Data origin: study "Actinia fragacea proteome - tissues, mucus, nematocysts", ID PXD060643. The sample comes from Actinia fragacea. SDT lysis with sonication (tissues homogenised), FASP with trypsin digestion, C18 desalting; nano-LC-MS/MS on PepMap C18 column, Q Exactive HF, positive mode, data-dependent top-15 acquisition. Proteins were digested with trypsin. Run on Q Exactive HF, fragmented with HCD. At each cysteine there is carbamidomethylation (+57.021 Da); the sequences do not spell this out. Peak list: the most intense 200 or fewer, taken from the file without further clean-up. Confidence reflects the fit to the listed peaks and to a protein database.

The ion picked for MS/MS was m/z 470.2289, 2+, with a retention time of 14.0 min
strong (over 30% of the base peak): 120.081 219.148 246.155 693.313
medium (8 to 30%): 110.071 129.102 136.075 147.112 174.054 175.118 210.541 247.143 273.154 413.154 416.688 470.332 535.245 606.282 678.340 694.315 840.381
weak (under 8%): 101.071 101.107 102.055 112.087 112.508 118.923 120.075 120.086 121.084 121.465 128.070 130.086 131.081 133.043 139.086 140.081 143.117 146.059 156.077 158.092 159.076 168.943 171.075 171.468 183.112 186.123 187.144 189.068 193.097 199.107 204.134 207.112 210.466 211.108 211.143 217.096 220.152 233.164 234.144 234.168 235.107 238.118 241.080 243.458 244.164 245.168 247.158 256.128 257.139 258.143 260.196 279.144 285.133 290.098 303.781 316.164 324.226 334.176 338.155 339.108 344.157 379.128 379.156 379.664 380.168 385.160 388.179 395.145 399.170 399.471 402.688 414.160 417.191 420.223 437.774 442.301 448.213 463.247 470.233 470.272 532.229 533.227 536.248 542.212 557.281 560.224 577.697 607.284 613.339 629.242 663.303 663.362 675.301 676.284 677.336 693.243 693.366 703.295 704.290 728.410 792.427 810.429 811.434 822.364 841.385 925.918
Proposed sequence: VFSASSDAR
P(correct): 0.99
Could also be: none
Modifications: none; Formula: C39H62N12O15; Monoisotopic mass: 938.4458 Da; Precursor mass error: -2.7 ppm; Explained intensity: 54%; Source protein: Talin-2-like (LOC116304195, A0A6P8IU60); Location: 2403-2411; Precursor neutral mass: 938.443 Da; Stretches of unproven order: S6-D7
Peak annotations: 112.087 -> imm R-NH3, 120.081 -> imm F, 121.084 -> imm F 13C, 131.081 -> int(SA-CO), 158.092 -> y1-NH3, 159.076 -> int(SA), 175.118 -> y1, 207.112 -> int(FS-CO), 217.096 -> int(FS-H2O), 219.148 -> a2, 220.152 -> a2 13C, 235.107 -> int(FS), 246.155 -> y2, 247.143 -> b2, 247.158 -> y2 13C, 290.098 -> int(SSD), 316.164 -> b3-H2O, 334.176 -> b3, 338.155 -> y7-H2O++, 344.157 -> y3-NH3, 448.213 -> y4, 535.245 -> y5, 536.248 -> y5 13C, 606.282 -> y6, 607.284 -> y6 13C, 675.301 -> y7-H2O, 676.284 -> b7-H2O, 693.313 -> y7, 694.315 -> y7 13C, 822.364 -> y8-H2O, 840.381 -> y8, 841.385 -> y8 13C